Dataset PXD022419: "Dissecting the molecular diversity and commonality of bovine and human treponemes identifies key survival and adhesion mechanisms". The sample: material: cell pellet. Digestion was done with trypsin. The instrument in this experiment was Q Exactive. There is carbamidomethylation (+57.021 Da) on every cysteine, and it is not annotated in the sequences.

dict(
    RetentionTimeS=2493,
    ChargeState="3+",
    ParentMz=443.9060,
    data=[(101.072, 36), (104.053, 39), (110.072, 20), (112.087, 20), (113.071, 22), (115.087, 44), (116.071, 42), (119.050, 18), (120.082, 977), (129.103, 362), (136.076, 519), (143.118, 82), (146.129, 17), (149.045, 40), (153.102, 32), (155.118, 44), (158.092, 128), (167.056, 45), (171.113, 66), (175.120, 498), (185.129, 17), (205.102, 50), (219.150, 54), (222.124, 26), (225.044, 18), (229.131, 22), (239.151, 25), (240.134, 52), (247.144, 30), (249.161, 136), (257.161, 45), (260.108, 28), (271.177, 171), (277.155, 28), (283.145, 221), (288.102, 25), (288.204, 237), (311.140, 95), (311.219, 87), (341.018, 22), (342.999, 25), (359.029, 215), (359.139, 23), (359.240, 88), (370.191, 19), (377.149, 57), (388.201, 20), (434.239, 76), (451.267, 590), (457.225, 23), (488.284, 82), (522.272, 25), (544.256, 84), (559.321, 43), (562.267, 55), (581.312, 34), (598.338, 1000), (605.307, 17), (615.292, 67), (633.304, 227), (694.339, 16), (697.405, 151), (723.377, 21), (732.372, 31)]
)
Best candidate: KQMSSAVFYLR
How sure: 0.99
Also possible: none found
Molecular formula: C60H96N16O16S; Calculated monoisotopic mass: 1328.6911 Da; Precursor mass error: +3.8 ppm; Share of listed intensity explained: 80%; Bond coverage: 8 of 10; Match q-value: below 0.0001; From protein: Sulfide dehydrogenase subunit beta (sudB, A0A0B7GTU7); Measured neutral mass: 1328.696 Da; Stretches of unproven order: K1-Q2
What each peak is: {"101.072": "imm Q", "104.053": "imm M", "112.087": "imm R-NH3", "120.082": "imm F", "136.076": "imm Y", "143.118": "int. AV-CO", "158.092": "y1-NH3", "171.113": "int. AV", "175.120": "y1", "219.150": "int. VF-CO", "239.151": "b2-H2O", "240.134": "b2-NH3", "247.144": "int. VF", "249.161": "int. YL-CO", "257.161": "b2", "260.108": "int. QM", "271.177": "y2-NH3", "277.155": "int. YL", "283.145": "int. FY-CO", "288.204": "y2", "311.140": "int. FY", "370.191": "b3-H2O", "377.149": "int. MSSA", "388.201": "b3", "434.239": "y3-NH3", "451.267": "y3", "457.225": "b4-H2O", "544.256": "b5-H2O", "562.267": "b5", "581.312": "y4-NH3", "598.338": "y4", "605.307": "a6", "615.292": "b6-H2O", "633.304": "b6", "697.405": "y5", "732.372": "b7"}